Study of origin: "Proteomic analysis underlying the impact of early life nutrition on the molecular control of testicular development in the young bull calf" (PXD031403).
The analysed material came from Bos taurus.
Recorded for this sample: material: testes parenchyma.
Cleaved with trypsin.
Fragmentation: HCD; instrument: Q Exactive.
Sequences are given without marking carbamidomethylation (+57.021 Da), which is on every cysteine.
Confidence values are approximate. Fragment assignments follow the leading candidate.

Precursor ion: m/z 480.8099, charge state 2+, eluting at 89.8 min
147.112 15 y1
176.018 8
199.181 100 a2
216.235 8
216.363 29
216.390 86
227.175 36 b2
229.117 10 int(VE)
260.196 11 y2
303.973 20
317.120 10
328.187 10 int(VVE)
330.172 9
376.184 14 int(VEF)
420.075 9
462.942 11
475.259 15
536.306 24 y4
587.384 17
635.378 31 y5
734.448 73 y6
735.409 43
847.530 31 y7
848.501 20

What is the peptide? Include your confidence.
{"ILVVEFIK": "near certain, 99%"}

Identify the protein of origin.
HECT and RLD domain containing E3 ubiquitin protein ligase family member 6 (HERC6, F1N7C1), residues 696 to 703.

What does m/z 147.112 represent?
The ion y1 gives the peak at m/z 147.112; it corresponds to the last residue (K), charge 1+.